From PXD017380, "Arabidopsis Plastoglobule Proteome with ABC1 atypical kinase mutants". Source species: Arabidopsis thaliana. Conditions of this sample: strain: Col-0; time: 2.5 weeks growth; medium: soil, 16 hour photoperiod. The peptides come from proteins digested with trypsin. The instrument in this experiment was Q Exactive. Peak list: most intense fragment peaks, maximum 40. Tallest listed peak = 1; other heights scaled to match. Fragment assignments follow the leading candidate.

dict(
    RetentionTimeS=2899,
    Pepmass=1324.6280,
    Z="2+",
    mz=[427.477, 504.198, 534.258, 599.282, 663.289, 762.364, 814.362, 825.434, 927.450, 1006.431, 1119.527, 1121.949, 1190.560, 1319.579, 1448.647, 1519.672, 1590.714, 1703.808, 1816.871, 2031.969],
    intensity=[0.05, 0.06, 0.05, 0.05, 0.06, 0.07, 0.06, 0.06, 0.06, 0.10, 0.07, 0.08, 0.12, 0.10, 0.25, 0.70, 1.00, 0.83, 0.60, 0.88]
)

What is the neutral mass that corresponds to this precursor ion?
Mass (neutral) 2647.241 Da, computed as (m/z − 1.00728) × 2.

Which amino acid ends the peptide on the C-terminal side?
Arginine [R].

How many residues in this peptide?
The peptide has 25 residues.

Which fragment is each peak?
y(14)	1590.714
y(19)	2031.969
y(15)	1703.808
y(13)	1519.672
y(16)	1816.871
y(12)	1448.647
y(10)	1190.560
y(8)	1006.431
y(11)	1319.579
y(9)	1119.527
y(6)	762.364
b(5)	504.198
y(5)	663.289
b(10)-18	927.450
b(9)-18	814.362
y(4)	534.258

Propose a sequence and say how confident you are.
TDTGEIGSALLAAEEAIEDVEETER (99%)

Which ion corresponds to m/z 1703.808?
That's y(15) at m/z 1703.808, in other words the last 15 residues (LAAEEAIEDVEETER), charge 1+.

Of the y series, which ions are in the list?
y4, y5, y6, y8, y9, y10, y11, y12, y13, y14, y15, y16 and y19.

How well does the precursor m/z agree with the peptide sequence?
We calculate m/z 1324.6247, so the error is +2.5 ppm.